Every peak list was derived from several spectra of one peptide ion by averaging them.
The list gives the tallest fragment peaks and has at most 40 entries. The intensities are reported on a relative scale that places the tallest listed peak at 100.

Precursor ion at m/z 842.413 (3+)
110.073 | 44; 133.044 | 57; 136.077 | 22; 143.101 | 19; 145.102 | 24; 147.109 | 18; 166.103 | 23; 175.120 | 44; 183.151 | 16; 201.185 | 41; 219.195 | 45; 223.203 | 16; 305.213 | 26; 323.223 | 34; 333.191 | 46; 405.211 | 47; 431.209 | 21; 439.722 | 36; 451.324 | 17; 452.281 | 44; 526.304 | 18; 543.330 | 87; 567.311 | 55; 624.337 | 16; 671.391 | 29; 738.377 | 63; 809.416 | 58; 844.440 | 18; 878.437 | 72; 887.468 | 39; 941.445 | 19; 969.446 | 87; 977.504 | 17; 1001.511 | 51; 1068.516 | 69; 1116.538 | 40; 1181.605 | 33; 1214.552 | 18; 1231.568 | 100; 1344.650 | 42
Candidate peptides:
1. [+304.2054]-FDGNAC[+57.0215]VLLN[+0.9840]N[+0.9840]NSEQPIGTR	more likely than not
2. [+304.2054]-FDGNAC[+57.0215]VLLN[+0.9840]NN[+0.9840]SEQPIGTR	less likely
The peaks do not settle the modification site.
Protein match: Large ribosomal subunit protein uL14 (rplN, P0ADY3)
Identified fragments (best match): 133.04 imm C(cam) | 175.12 y1 | 305.21 cleaved tag | 333.19 y3 | 452.28 b1 | 526.30 y5-NH3 | 543.33 y5 | 567.31 b2 | 624.34 b3 | 671.39 y6 | 738.38 b4 | 809.42 b5 | 887.47 y8 | 941.45 a6 | 969.45 b6 | 1001.51 y9 | 1068.52 b7 | 1116.54 y10 | 1181.61 b8 | 1214.55 y11-NH3 | 1231.57 y11 | 1344.65 y12

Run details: Species of origin: Escherichia coli. The technique used to fragment the peptides was HCD.